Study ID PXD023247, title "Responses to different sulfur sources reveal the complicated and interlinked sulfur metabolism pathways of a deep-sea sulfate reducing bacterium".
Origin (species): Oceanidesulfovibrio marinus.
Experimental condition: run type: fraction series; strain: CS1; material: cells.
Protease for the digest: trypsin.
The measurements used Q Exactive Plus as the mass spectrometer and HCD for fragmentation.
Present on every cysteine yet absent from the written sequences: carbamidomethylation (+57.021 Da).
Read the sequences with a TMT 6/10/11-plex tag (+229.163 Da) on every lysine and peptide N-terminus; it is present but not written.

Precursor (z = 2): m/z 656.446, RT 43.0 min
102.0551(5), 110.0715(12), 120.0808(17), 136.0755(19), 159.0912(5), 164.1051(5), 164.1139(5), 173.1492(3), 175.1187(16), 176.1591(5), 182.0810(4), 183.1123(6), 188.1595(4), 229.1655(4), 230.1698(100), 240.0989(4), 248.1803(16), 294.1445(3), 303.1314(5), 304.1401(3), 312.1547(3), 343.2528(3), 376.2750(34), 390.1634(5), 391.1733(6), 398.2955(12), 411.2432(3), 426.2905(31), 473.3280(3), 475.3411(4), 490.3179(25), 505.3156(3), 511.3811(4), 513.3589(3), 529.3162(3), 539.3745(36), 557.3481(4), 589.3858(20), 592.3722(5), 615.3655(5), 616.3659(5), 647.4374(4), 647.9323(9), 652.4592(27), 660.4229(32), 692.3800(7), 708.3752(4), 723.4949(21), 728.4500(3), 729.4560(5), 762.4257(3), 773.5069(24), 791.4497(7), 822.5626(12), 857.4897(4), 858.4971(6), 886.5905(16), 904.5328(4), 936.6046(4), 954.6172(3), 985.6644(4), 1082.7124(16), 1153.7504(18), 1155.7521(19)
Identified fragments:
376.28,y1
490.32,y2
589.39,y3
660.42,y4
773.51,y5
886.59,y6
985.66,y7
426.29,b2
539.37,b3
652.46,b4
723.49,b5
822.56,b6
936.60,b7
398.30,a2
511.38,a3
647.44,precursor-H2O^2+
647.93,precursor-NH3^2+
230.17,tag ion
Possible sequences: {"PVLLAVNK": "99%"}
Monoisotopic mass: 1310.8692 Da; Explained intensity: 58%; Species: Oceanidesulfovibrio marinus; Stretches of unproven order: none